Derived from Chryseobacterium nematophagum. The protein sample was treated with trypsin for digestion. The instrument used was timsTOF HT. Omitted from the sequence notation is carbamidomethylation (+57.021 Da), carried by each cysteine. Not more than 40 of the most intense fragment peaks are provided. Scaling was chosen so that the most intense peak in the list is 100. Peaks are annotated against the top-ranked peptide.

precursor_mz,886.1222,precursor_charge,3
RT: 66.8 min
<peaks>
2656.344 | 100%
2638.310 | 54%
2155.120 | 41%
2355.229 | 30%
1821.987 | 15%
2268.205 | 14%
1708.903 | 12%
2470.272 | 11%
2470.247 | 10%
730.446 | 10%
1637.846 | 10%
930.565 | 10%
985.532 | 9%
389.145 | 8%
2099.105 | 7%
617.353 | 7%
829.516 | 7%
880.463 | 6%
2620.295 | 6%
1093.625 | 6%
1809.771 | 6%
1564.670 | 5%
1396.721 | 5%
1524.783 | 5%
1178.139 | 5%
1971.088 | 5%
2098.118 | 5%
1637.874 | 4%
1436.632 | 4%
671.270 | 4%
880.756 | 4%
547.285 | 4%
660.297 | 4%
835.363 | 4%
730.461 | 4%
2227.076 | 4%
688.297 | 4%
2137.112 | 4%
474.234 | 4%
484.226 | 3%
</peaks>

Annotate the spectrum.
y5 at 547.285 | y13 at 1396.721 | y14 at 1524.783 | y15 at 1637.874 | y16 at 1708.903 | y17 at 1821.987 | y19 at 2098.118 | y20 at 2155.120 | y21 at 2268.205 | y22 at 2355.229 | y23 at 2470.247 | b3 at 389.145 | b6 at 688.297 | b7 at 835.363 | y20-18 at 2137.112 | b4-18 at 484.226 | a6 at 660.297 | parent at 2656.344 | y19+i at 2099.105

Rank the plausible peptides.
WDSLGEFLALQASLEHLAQTQGNK
Confidence in the match: secure, 99%

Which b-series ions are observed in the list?
b3, b6 and b7.

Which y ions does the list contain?
y5, y13, y14, y15, y16, y17, y19, y20, y21, y22 and y23.

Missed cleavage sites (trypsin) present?
No.

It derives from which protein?
Isocitrate dehydrogenase [NADP] (D1631_09375, A0A3M7TF30), residues 600 to 623; the same sequence is also encoded elsewhere (other genes: 1).